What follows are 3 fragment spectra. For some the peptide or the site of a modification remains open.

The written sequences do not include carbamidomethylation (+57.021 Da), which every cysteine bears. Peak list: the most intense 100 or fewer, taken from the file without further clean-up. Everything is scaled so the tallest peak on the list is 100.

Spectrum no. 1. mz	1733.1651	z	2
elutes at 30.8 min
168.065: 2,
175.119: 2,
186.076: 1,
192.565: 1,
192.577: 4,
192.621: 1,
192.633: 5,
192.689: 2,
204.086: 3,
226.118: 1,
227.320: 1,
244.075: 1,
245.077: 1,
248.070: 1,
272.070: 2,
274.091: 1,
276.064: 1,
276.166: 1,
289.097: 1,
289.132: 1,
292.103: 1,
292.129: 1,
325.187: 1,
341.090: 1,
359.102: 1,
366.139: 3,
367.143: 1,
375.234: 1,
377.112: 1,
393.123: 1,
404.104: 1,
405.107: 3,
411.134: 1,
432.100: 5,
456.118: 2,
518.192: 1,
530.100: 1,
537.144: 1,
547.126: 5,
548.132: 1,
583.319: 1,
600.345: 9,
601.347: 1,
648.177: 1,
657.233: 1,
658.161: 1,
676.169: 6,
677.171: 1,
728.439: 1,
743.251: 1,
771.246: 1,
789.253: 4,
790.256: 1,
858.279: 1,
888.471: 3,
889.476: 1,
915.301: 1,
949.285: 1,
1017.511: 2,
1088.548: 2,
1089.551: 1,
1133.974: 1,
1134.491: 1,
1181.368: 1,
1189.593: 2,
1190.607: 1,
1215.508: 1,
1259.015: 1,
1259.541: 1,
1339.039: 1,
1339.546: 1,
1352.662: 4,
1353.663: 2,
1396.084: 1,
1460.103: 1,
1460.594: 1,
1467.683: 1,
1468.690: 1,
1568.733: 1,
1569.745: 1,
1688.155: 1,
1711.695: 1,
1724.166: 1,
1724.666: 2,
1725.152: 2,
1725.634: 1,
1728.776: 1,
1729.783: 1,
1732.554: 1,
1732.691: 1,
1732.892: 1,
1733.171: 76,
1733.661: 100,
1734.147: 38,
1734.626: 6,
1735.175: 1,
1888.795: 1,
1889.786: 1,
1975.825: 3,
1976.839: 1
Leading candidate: CQ[Ammonia-loss]CDELCSYYQSCCTDYTAECKPQVTR
Chance of being right: 0.75
Lower-ranked matches: other, 0.25
Measured neutral mass: 3464.316 Da
Peak labels: 1733.66 parent²⁺ isotope, 1733.17 parent²⁺, 600.35 y5, 676.17 b5, 547.13 b4, 432.10 b3, 1352.66 y11, 789.25 b6, 888.47 y7, 1975.83 y16, 405.11 int(CDE), 1088.55 y9, 1189.59 y10, 272.07 b2, 175.12 y1, 1724.67 parent-H2O²⁺ isotope, 1017.51 y8, 1353.66 y11 isotope, 276.06 int(CD), 728.44 y6, 601.35 y5 isotope, 226.12 int(PQ), 276.17 y2, 1976.84 y16 isotope, 1467.68 y12, 677.17 b5 isotope, 1460.10 y23²⁺, 1568.73 y13, 1888.80 y15, 325.19 int(PQV), 1728.78 y14, 1339.04 y21²⁺, 1724.17 parent-H2O²⁺, 1181.37 b9-H2O, 790.26 b6 isotope, 583.32 y5-NH3, 1089.55 y9 isotope, 1460.59 y23²⁺ isotope, 949.29 b7, 1133.97 y18²⁺, 1339.55 y21²⁺ isotope, 289.13 int(CK), 245.08 int(DE), 1259.02 y20²⁺, 393.12 int(CSY-H2O), 1889.79 y15 isotope, 404.10 a3, 1215.51 y19²⁺, 377.11 int(CTD), 411.13 int(CSY), 375.23 y3, 1468.69 y12 isotope, 1190.61 y10 isotope, 889.48 y7 isotope, 292.13 int(YQ), 248.07 int(CS), 771.25 b6-H2O, 648.18 a5, 530.10 b4-NH3, 518.19 int(CDEL), 548.13 b4 isotope, 1729.78 y14 isotope, 359.10 int(CTD-H2O), 658.16 b5-H2O, 1569.75 y13 isotope, 537.14 int(CCTD), 244.08 a2

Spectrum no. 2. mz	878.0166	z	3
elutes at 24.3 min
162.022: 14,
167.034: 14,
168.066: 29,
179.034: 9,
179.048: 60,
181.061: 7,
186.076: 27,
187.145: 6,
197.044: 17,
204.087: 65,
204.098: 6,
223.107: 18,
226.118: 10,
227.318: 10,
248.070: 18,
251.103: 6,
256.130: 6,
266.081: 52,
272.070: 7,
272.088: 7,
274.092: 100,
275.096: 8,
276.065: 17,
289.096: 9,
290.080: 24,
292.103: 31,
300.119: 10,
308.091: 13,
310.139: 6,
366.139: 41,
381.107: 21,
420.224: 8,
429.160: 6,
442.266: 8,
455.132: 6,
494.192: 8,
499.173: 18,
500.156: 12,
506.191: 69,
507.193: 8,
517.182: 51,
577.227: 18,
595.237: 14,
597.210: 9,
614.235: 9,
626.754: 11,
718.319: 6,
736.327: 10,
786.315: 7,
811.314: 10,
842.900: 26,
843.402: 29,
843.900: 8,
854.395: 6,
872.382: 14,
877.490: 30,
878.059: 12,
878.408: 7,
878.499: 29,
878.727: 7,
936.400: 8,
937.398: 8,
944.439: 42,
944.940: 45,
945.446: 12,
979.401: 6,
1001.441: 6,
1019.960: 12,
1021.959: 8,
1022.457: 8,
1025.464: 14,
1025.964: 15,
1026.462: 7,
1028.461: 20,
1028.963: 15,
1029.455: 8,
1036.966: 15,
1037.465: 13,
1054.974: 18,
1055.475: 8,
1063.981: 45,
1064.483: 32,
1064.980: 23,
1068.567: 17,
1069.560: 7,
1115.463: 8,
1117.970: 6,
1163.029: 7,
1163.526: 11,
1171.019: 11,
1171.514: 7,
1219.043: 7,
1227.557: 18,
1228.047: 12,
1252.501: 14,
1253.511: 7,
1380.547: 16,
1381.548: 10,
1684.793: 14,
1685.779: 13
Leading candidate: QCNNPPPQN[Deamidated]GGSPCSGPASETLDCS
Chance of being right: 0.98
PTMs: deamidation on N9
Chemical formula: C102H158N32O44S3
Matched intensity: 21%
Measured neutral mass: 2631.028 Da
Peak labels: 266.08 y2, 517.18 b4, 381.11 y3, 577.23 y5-H2O, 248.07 y2-H2O, 499.17 b4-H2O, 1380.55 y13, 595.24 y5, 1252.50 b12, 500.16 b4-NH3, 1381.55 y13 isotope, 226.12 int(GPA), 811.31 y7, 614.24 b5, 597.21 b5-NH3, 289.10 b2, 420.22 int(PPPQ), 937.40 b8 isotope, 494.19 y4, 936.40 b8, 272.07 b2-NH3, 1253.51 b12 isotope, 979.40 y9, 256.13 int(PAS)

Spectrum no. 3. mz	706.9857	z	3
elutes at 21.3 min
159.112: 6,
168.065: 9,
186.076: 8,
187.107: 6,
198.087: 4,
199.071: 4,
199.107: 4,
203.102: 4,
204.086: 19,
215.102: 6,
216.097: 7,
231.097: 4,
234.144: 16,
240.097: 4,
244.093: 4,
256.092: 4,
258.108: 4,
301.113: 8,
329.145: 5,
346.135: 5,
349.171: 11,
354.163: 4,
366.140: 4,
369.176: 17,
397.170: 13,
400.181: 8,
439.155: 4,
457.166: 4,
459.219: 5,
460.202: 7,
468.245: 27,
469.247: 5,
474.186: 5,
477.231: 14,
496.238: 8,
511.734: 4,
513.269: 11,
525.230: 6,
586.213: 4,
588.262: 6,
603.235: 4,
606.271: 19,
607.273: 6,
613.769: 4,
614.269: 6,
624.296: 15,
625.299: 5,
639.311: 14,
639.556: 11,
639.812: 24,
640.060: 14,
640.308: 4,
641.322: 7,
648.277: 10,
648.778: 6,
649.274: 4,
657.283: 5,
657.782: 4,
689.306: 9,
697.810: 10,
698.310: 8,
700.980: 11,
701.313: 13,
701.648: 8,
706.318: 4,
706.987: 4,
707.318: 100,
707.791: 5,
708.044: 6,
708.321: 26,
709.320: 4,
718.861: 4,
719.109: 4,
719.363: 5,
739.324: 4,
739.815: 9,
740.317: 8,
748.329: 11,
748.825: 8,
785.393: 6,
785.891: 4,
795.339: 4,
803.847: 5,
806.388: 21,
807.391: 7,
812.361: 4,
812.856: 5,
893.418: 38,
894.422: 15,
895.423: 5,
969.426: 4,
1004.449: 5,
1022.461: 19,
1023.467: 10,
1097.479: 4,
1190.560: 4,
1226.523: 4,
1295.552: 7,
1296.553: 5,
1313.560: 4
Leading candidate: VDNALQSGN[Ammonia-loss]SQESVTEQDSK
Chance of being right: 0.40
Lower-ranked matches: VDNALQ[Ammonia-loss]SGNSQESVTEQDSK, 0.30; other, 0.30
Measured neutral mass: 2117.935 Da
Peak labels, taking the likeliest candidate: 893.42 y8, 806.39 y7, 606.27 y5, 1022.46 y9, 234.14 y2, 624.30 b6-NH3, 894.42 y8 isotope, 477.23 y4, 701.31 parent-H2O³⁺ isotope, 349.17 y3, 700.98 parent-H2O³⁺, 513.27 b5, 1023.47 y9 isotope, 739.82 y14²⁺, 689.31 y6-H2O, 400.18 b4, 740.32 y14²⁺ isotope, 701.65 parent-H2O³⁺ 2nd isotope, 496.24 b5-NH3, 301.11 int(DNA), 1295.55 b13-H2O, 807.39 y7 isotope, 216.10 int(QS), 460.20 y4-NH3, 641.32 b6, 607.27 y5 isotope, 215.10 b2, 187.11 a2, 588.26 y5-H2O, 1296.55 b13-H2O isotope, 459.22 y4-H2O, 625.30 b6-NH3 isotope, 329.15 b3, 895.42 y8 2nd isotope, 803.85 y15²⁺, 1004.45 y9-H2O, 244.09 int(QD), 354.16 y6²⁺, 511.73 y9²⁺, 231.10 int(TE), 1226.52 b12, 1097.48 b11, 706.99 parent³⁺, 969.43 b10, 203.10 int(TE-CO), 240.10 int(QE-H2O), 198.09 int(QS-H2O), 1313.56 b13, 258.11 int(QE)

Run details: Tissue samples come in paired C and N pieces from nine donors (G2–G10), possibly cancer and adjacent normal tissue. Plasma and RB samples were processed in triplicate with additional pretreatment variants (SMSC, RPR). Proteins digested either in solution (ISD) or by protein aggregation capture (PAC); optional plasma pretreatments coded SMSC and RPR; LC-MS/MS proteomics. Sample conditions: material: plasma. The digest was prepared with trypsin. Frag. method: HCD.